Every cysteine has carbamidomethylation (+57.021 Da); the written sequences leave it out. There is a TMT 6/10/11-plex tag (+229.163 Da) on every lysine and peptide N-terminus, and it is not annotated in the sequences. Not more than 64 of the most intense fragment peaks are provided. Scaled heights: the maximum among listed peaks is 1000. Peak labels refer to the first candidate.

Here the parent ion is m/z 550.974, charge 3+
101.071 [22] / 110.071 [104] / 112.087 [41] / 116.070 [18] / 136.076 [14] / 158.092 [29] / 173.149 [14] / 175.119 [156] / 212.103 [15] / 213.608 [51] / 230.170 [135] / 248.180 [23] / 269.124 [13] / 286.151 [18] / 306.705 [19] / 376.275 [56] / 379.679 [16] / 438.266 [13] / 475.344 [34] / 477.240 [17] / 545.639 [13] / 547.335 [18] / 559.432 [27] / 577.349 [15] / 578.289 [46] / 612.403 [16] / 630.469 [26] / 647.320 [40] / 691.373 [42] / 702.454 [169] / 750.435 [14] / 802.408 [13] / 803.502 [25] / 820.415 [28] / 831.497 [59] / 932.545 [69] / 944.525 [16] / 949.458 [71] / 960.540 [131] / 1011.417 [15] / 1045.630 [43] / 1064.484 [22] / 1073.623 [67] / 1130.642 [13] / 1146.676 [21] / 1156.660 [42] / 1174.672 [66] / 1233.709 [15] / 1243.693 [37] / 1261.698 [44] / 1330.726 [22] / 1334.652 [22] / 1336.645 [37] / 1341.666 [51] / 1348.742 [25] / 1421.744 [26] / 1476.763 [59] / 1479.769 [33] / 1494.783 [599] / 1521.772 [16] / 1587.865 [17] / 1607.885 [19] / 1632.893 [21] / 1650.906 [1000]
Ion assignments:
mz,ion
175.119,y1+ +R
477.240,y4+ +SSQ
578.289,y5+ +T
691.373,y6+ +L
820.415,y7+ +E
949.458,y8+ +E
1064.484,y9+ +D
702.454,b2+ +KD
831.497,b3+ +E
960.540,b4+ +E
1073.623,b5+ +L
1174.672,b6+ +T
1261.698,b7+ +S
1348.742,b8+ +S
158.092,y1-NH3+
286.151,y2-NH3+
802.408,y7-H2O+
1156.660,b6-H2O+
1243.693,b7-H2O+
1330.726,b8-H2O+
559.432,a1+
803.502,a3+
932.545,a4+
1045.630,a5+
1146.676,a6+
1233.709,a7+
1650.906,precursor+
101.071,imm(Q)
112.087,imm(R-NH3)
230.170,intact tag
Hits:
1) KDEELTSSQR (99%)
Chemical formula: C63[13C]8H121N17[15N]2O25
Intensity explained: 63%
Bond coverage: 9 of 9
Observed mass: 1649.900 Da
Stretches of unproven order: none

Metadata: organism=Homo sapiens. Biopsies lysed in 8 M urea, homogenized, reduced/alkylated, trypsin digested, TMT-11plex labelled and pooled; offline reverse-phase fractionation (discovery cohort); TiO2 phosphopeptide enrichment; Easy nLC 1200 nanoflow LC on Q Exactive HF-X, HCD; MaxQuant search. Conditions of this sample: material: esophageal biopsy; multiplexed: Barrett's esophagus, paired adjacent normal and non-Barrett's control biopsies. Protease used: trypsin. Acquisition was done on Q Exactive HF-X. Where isotope peaks gave a fragment's charge, it was converted to its singly charged m/z.